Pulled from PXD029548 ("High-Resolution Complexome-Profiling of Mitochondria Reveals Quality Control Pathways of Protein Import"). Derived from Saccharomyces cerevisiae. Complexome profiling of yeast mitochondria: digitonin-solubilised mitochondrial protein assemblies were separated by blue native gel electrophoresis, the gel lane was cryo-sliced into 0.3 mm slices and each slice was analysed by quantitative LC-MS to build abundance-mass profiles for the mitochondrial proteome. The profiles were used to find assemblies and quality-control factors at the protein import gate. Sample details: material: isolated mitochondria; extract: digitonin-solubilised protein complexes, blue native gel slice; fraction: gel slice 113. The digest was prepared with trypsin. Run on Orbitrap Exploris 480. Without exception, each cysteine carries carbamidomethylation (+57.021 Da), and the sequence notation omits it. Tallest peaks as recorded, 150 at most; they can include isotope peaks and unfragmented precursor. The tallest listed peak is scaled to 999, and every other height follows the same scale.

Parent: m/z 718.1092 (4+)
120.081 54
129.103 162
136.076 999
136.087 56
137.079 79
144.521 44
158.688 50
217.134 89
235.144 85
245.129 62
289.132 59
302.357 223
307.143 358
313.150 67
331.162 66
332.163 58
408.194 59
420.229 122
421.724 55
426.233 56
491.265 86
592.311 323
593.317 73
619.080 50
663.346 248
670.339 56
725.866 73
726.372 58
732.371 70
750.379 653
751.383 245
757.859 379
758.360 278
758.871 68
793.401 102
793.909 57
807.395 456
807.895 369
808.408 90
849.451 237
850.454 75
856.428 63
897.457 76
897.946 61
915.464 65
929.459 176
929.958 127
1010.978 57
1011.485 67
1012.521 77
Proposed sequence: KVDISTDM(+15.99)LGSHVDVPFYVSATALCK - strong
Share of listed intensity explained: 81%
Protein: L-lactate dehydrogenase (cytochrome) (CYB2, P00175)
Protein positions: 256-281
Residues whose order the peaks leave open: K1-G10, S11-D14, P16-F17, C25-K26
What each peak is: 120.081 Imm-F; 129.103 y1-H2O+; 136.076 Imm-Y; 137.079 Imm-Y iso1; 217.134 int. PF-CO; 245.129 int. PF; 289.132 y2-H2O+; 307.143 y2+; 331.162 int. SATA; 408.194 int. PFY; 420.229 y3+; 491.265 y4+; 592.311 y5+; 593.317 y5+ iso1; 663.346 y6+; 732.371 y7-H2O+; 750.379 y7+; 751.383 y7+ iso1; 757.859 b14++; 758.360 b14++ iso1; 807.395 b15++; 807.895 b15++ iso1; 849.451 y8+; 850.454 y8+ iso1; 897.457 y16++; 929.459 b17++; 929.958 b17++ iso1; 1010.978 b18++; 1011.485 b18++ iso1; 1012.521 y9+